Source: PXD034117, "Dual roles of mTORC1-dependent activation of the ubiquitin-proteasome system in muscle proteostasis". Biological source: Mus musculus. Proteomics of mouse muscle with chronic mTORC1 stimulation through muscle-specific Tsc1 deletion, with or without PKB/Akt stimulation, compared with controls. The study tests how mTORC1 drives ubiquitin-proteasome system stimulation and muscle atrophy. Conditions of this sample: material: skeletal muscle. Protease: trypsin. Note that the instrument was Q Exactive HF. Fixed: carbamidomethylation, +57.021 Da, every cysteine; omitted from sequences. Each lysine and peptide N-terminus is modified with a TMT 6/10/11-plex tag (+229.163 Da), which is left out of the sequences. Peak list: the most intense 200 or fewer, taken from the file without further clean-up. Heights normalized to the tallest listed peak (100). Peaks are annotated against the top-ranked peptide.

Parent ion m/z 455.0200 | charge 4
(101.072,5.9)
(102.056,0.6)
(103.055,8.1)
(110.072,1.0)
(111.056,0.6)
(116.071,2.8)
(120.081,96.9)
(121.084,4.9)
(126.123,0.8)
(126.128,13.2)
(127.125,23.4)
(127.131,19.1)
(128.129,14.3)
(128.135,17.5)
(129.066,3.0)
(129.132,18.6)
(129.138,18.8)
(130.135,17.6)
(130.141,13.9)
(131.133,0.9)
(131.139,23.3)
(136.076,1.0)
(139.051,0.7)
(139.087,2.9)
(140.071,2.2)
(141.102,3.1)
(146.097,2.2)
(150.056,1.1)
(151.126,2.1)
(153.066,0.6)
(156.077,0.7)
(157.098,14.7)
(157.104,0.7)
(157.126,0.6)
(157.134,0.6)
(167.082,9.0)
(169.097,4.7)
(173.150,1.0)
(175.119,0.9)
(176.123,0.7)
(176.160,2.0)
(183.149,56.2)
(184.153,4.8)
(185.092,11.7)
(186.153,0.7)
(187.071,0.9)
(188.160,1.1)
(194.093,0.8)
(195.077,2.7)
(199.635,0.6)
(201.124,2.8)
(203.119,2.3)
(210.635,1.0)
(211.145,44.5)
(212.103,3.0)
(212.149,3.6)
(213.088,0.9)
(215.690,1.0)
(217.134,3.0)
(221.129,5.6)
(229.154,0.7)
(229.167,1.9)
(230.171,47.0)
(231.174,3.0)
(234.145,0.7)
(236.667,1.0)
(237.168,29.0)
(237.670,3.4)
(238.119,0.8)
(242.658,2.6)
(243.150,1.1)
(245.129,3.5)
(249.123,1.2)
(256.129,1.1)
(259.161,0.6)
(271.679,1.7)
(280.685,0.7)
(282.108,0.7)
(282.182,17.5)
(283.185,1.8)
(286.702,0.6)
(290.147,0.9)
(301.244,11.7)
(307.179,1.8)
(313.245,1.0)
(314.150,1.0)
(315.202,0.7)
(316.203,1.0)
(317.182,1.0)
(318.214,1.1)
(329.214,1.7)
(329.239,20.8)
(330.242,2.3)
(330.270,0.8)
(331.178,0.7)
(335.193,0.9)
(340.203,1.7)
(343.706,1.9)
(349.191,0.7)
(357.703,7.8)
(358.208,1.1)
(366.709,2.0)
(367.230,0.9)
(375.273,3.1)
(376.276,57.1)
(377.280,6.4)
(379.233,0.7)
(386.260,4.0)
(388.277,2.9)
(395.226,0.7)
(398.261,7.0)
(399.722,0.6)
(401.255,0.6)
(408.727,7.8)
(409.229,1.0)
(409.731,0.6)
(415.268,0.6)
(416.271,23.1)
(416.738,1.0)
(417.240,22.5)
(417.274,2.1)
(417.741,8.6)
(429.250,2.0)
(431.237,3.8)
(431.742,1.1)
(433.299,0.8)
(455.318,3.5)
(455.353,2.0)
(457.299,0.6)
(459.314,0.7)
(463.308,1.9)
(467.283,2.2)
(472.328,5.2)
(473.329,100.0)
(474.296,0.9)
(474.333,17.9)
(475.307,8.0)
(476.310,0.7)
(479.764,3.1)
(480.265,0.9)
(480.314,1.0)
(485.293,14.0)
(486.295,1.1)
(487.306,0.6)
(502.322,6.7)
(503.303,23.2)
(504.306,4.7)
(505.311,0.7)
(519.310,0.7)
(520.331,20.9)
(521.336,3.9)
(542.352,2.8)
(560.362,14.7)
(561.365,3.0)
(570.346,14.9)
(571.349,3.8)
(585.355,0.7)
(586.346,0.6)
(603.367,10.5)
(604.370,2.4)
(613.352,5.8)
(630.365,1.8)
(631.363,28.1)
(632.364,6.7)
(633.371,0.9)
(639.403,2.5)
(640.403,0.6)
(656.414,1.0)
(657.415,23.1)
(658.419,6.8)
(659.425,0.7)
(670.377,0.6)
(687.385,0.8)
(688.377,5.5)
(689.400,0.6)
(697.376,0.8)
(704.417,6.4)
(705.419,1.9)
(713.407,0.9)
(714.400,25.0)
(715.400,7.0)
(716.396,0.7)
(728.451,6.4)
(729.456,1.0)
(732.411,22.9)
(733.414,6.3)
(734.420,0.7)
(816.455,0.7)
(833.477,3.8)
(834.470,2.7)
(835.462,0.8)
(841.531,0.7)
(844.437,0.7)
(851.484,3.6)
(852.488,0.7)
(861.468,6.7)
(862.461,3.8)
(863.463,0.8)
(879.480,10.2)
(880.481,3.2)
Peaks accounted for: y1 +K (376.276); y2 +P (473.329); y2++ (237.168); y3 +S (560.362); y3++ (280.685); y4 +P (657.415); y4++ (329.214); y5 +A (728.451); y6 +L (841.531); b1 +V (329.239); b2 +S (416.271); b3 +S (503.303); b4 +Q (631.363); b5 +T (732.411); b6 +F (879.480); y2-H2O (455.318); y3-H2O (542.352); y3-H2O++ (271.679); y4-H2O (639.403); b2-H2O (398.261); b3-H2O (485.293); b4-H2O (613.352); b5-H2O (714.400); b6-H2O (861.468); b6-NH3 (862.461); a1 (301.244); a2 (388.277); a3 (475.307); a4 (603.367); a5 (704.417); a6 (851.484); int AP-CO (141.102); int PS-CO (157.098); int PS-H2O (167.082); int AP (169.097); int PL-CO (183.149); int PS (185.092); int PL (211.145); int FP-CO (217.134); int TF-CO (221.129); int APS-H2O (238.119); int FP (245.129); int TF (249.123); int APS (256.129); int PLA (282.182); int PLAP (379.233); int FPLA (429.250); imm(Q) (101.072); imm(F) (120.081); cleaved tag (230.171); reporter ion (126.123); reporter ion (126.128); reporter ion (127.125); reporter ion (127.131); reporter ion (128.129); reporter ion (128.135); reporter ion (129.132); reporter ion (129.138); reporter ion (130.135); reporter ion (130.141); reporter ion (131.133); reporter ion (131.139); imm(F) M+1 (121.084); int PL-CO M+1 (184.153); int PL M+1 (212.149); cleaved tag M+1 (231.174); y2++ M+1 (237.670); int PLA M+1 (283.185); b1 M+1 (330.242); y1 M+1 (377.280); b2 M+1 (417.274); y2 M+1 (474.333); a3 M+1 (476.310); b3-H2O M+1 (486.295); b3 M+1 (504.306); b3 M+2 (505.311); y3 M+1 (561.365); a4 M+1 (604.370); b4 M+1 (632.364); b4 M+2 (633.371); y4-H2O M+1 (640.403); y4 M+1 (658.419); y4 M+2 (659.425); a5 M+1 (705.419); b5-H2O M+1 (715.400); y5 M+1 (729.456); b5 M+1 (733.414); b5 M+2 (734.420); a6 M+1 (852.488); b6-NH3 M+1 (863.463); b6 M+1 (880.481)
Top candidate: VSSQTFPLAPSPK
ID confidence: secure
Calculated monoisotopic mass: 1816.0500 Da
Intensity explained: 82%
Bond coverage: 12 of 12